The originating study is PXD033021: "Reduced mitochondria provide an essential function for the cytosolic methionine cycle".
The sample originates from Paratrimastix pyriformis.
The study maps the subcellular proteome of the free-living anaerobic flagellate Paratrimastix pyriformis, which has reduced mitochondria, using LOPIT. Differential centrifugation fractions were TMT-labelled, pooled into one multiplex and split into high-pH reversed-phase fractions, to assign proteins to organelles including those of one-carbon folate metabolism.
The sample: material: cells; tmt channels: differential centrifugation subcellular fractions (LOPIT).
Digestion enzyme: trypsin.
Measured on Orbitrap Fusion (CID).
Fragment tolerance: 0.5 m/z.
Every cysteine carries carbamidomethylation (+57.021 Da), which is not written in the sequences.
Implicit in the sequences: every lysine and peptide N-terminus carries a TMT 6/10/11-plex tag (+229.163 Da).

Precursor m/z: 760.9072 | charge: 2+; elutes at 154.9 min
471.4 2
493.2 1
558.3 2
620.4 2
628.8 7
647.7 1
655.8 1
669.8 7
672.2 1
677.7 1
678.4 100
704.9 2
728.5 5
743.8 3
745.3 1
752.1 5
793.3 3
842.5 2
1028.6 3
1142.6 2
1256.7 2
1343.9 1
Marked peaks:
493.2  y4
793.3  y6
471.4  b2
728.5  b5
842.5  b6
1028.6  b7
1142.6  b8
1256.7  b9
752.1  precursor-H2O(2+)
Proposed peptides:
1. QLSGLNWNNVF	0.90
PTMs: only the fixed ones | Elemental formula: C67[13C]4H106N17[15N]O19 | Precursor mass error: +0.8 ppm | Explained intensity: 16% | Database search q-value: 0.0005 | Measured neutral mass: 1519.800 Da | Order not fixed by the main ion series: Q1-L2, S3-L5, V10-F11